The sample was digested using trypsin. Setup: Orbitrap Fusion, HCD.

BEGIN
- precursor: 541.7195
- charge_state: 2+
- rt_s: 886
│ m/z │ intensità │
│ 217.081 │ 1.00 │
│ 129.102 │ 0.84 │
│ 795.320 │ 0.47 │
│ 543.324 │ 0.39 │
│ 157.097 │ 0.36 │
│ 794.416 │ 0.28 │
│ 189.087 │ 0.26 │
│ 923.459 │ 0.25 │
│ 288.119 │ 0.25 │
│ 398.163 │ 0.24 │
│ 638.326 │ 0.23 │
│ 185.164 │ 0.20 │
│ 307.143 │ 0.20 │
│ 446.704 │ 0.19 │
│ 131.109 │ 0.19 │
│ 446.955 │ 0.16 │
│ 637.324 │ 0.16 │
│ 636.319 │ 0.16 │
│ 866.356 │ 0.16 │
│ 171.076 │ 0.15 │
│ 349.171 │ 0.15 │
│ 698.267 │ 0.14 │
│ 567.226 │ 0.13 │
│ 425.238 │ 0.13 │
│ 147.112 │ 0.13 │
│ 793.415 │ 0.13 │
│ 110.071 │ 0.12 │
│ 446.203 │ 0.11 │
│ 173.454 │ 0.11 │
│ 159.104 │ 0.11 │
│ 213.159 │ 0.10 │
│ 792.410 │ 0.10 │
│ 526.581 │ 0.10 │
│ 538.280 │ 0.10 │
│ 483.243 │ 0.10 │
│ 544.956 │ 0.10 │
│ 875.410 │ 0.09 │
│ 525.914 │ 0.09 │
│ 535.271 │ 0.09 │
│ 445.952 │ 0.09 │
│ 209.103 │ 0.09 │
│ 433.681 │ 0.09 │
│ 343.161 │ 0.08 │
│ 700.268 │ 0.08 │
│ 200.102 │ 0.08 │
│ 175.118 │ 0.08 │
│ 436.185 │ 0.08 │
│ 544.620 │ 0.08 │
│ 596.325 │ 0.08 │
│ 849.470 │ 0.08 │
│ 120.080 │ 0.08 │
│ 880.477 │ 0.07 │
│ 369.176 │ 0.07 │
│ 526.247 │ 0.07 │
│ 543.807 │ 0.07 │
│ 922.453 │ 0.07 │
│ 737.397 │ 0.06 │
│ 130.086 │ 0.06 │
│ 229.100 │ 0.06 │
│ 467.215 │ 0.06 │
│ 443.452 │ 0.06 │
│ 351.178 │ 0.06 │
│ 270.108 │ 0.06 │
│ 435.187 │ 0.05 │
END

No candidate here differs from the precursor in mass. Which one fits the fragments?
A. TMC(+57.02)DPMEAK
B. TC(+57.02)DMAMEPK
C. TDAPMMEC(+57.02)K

The answer is C. Matched b and y ions by option: 1 for A, 1 for B and 11 for C.

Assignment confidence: confident
What each peak is:
  147.11 y_1+
  307.14 y_2+
  436.19 y_3+
  567.23 y_4+
  698.27 y_5+
  795.32 y_6+
  398.16 y_6++
  866.36 y_7+
  433.68 y_7++
  217.08 b_2+
  288.12 b_3+
  129.10 y_1-H2O+
  130.09 y_1-NH3+
  270.11 b_3-H2O+
  189.09 a_2+